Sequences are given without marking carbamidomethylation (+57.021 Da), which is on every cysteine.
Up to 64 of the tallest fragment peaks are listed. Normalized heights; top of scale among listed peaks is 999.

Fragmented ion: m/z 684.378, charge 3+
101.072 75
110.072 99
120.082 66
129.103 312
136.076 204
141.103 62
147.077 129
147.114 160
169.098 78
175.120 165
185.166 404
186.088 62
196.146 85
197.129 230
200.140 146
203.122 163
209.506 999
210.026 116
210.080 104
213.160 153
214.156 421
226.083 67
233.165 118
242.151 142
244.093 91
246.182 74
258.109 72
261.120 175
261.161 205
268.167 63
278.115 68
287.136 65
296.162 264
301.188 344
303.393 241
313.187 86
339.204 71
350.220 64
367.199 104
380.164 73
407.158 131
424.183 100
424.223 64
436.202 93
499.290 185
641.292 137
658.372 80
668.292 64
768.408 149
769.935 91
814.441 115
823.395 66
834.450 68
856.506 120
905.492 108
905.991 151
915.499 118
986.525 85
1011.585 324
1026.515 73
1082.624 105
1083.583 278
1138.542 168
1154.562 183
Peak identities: 147.114 y1, 301.188 y3, 499.290 y5, 1011.585 y10, 1082.624 y11, 769.935 y16++, 834.450 y17++, 905.492 y19++, 242.151 b2, 313.187 b3, 129.103 y1-H2O, 296.162 b3-NH3, 367.199 b4-NH3, 823.395 b9-H2O, 768.408 b16-NH3++, 915.499 b19-H2O++, 101.072 a1, 214.156 a2, 258.109 AEG internal, 905.991 y19++ isotope
Suggested sequence: QLAAEGEAAKAPSSKLPTPGK
Conf.: 90%
Also possible: none
Modifications: none
Chemical formula: C89H151N25O30
Theoretical neutral mass: 2050.1059 Da
Backbone bonds with an ion: 9 of 20
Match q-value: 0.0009
Measured neutral mass: 2050.112 Da

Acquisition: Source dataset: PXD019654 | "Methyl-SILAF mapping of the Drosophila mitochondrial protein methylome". The sample comes from Drosophila melanogaster. Proteolysis: trypsin. Fragmentation by HCD.